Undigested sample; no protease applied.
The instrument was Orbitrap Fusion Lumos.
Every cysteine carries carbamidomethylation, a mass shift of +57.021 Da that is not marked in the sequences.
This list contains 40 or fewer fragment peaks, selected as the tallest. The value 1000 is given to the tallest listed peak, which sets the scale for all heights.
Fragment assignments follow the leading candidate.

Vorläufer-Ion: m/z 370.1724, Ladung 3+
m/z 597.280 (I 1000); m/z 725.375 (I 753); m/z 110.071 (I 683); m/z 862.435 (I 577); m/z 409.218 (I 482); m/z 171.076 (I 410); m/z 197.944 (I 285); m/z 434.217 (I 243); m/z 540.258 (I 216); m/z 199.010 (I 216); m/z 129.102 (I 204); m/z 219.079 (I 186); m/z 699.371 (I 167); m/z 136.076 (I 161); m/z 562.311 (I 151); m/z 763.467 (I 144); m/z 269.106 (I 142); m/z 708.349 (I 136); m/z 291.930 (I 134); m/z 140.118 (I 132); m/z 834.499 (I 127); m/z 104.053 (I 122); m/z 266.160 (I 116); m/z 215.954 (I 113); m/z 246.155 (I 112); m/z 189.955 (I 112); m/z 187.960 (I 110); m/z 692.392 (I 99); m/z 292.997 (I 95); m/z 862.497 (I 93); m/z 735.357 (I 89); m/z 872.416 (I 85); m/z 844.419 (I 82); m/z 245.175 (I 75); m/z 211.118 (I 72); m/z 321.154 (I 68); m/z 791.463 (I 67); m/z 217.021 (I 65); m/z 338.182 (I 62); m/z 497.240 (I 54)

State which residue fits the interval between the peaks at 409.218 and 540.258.
That is a gap of 131.040, so it matches methionine (M) (residue mass 131.040).

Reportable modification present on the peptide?
Modifications to report: none.

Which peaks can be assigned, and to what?
- y2+ +RY, 338.182
- y3+ +A, 409.218
- y4+ +M, 540.258
- y5+ +G, 597.280
- y6+ +K, 725.375
- y7+ +H, 862.435
- y8++ +M, 497.240
- y2-NH3+, 321.154
- y6-NH3+, 708.349
- a2+, 219.079
- internal HK, 266.160
- internal MH, 269.106
- immonium M, 104.053
- immonium H, 110.071
- immonium Y, 136.076

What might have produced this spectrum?
* DMHKGMARY (confidence 0.99)

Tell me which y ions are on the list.
y2, y3, y4, y5, y6, y7 and y8.

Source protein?
Zinc finger and BTB domain-containing protein 1 (ZBTB1, Q9Y2K1, Homo sapiens), residues 626 to 634.

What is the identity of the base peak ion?
At m/z 597.280: y5+, corresponding to the last 5 residues (GMARY), charge 1+.

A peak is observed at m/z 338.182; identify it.
Ion: y2+. m/z: 338.182. Corresponds to the last 2 residues (RY), charge 1+.